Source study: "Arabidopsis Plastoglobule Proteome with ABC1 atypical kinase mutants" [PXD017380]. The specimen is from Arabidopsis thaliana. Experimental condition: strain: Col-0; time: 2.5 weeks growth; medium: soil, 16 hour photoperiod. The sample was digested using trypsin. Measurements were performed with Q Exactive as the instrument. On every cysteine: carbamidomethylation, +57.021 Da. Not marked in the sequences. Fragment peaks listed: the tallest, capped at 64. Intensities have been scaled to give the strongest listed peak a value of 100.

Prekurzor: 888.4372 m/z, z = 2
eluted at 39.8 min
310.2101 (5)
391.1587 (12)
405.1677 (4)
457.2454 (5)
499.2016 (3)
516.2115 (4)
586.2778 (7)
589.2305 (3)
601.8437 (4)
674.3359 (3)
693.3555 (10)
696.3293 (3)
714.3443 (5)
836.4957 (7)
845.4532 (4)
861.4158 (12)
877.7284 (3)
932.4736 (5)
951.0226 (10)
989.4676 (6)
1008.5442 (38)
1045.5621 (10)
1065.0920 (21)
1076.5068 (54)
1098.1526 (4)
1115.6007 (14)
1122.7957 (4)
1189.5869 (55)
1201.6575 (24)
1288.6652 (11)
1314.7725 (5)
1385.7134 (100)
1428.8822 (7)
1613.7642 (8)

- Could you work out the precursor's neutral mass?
  1774.860 Da, the result of (m/z minus 1.00728) times 2.

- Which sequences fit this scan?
  FNEPVLSQFQEFYK (high, 99%)

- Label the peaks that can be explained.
  int. PVL at 310.2101 | b3 at 391.1587 | y3 at 457.2454 | y4 at 586.2778 | y11(2+) at 693.3555 | y5-18 at 696.3293 | y5 at 714.3443 | y6 at 861.4158 | y7 at 989.4676 | y8 at 1076.5068 | y9 at 1189.5869 | y10 at 1288.6652 | y11 at 1385.7134